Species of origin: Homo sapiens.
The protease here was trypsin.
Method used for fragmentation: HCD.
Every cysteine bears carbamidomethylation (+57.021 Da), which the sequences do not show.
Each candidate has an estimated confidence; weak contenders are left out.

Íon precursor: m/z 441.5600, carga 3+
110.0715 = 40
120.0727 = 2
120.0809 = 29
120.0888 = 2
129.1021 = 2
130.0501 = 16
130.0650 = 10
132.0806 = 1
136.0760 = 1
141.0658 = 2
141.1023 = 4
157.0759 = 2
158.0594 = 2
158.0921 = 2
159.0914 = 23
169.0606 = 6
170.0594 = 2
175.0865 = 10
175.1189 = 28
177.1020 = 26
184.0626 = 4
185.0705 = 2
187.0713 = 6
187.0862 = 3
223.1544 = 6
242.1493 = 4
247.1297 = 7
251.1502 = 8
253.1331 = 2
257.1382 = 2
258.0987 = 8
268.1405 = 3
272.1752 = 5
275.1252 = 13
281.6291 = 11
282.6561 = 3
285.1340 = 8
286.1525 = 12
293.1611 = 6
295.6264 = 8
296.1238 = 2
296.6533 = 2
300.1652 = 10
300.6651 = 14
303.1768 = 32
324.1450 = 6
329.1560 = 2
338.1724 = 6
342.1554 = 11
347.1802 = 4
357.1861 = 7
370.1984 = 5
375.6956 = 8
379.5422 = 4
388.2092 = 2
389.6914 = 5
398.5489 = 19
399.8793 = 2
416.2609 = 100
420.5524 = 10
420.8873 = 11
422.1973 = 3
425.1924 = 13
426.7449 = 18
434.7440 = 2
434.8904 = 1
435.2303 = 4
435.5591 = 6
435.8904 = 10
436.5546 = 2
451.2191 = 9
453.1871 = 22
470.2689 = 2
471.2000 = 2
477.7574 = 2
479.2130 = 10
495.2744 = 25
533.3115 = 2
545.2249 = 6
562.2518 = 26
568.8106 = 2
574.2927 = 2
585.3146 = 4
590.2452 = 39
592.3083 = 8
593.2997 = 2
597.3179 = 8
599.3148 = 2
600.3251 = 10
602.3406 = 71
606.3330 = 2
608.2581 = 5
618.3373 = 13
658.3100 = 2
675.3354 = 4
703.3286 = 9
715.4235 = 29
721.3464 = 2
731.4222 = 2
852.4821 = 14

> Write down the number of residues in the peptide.
The peptide is 10 residues long.

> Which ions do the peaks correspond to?
175.1189 [y1+ +R], 303.1768 [y2+ +Q], 416.2609 [y3+ +L], 602.3406 [y4+ +W], 715.4235 [y5+ +L], 852.4821 [y6+ +H], 426.7449 [y6++], 495.2744 [y7++ +H], 568.8106 [y8++ +F], 379.5422 [y8+++], 597.3179 [y9++ +G], 398.5489 [y9+++], 187.0713 [b2+ +Q(deam)G], 471.2000 [b4+ +FH], 608.2581 [b5+ +H], 721.3464 [b6+ +L], 158.0921 [y1-NH3+], 286.1525 [y2-NH3+], 585.3146 [y4-NH3+], 293.1611 [y4-NH3++], 169.0606 [b2-H2O+], 453.1871 [b4-H2O+], 590.2452 [b5-H2O+], 295.6264 [b5-H2O++], 703.3286 [b6-H2O+], 435.5591 [prec-H2O+++], 435.8904 [prec-NH3+++], 223.1544 [int(HL-CO)], 242.1493 [int(LQ)], 247.1297 [int(HH-CO)], 251.1502 [int(HL)], 257.1382 [int(FH-CO)], 275.1252 [int(HH)], 285.1340 [int(FH)], 342.1554 [int(GFH)], 388.2092 [int(HHL)], 479.2130 [int(GFHH)], 110.0715 [immonium H], 120.0809 [immonium F], 159.0914 [immonium W]

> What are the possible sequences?
Q(deam)GFHHLWLQR, 90%